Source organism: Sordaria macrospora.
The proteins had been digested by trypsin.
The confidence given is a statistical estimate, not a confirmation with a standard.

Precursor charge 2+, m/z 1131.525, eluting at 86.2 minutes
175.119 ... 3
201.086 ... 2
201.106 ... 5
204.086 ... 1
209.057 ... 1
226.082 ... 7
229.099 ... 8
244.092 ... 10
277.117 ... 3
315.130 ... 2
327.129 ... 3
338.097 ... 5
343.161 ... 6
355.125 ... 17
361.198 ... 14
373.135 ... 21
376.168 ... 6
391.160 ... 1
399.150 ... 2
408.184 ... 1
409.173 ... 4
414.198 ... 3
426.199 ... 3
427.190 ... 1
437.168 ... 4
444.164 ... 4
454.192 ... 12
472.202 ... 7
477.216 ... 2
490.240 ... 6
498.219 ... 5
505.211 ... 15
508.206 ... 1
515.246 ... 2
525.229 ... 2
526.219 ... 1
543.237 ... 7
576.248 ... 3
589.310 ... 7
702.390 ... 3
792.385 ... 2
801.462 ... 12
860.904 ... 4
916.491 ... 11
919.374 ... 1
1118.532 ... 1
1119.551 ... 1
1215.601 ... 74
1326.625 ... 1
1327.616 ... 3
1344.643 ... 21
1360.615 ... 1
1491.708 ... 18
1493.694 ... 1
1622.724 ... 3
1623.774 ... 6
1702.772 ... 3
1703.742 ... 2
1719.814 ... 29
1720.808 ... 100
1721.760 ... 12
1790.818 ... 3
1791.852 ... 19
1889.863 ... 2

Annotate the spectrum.
175.119: y1; 201.106: internal PM-CO; 226.082: b2-H2O; 229.099: internal PM; 244.092: b2; 277.117: internal FE; 343.161: internal NEV; 355.125: b3-H2O; 361.198: y2; 373.135: b3; 376.168: internal PMF; 414.198: internal NEVA; 454.192: b4-H2O; 472.202: b4; 490.240: y3; 505.211: internal PMFE; 515.246: a5; 525.229: b5-H2O; 526.219: b5-NH3; 543.237: b5; 589.310: y4; 702.390: y5; 801.462: y6; 916.491: y7; 1118.532: y9; 1215.601: y10; 1326.625: y11-H2O; 1327.616: y11-NH3; 1344.643: y11; 1491.708: y12; 1702.772: y14-NH3; 1719.814: y14; 1790.818: y15

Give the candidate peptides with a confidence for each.
ENEVAPMFEPSDDVIVEWR
Assignment confidence: confident

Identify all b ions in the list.
b2, b3, b4 and b5.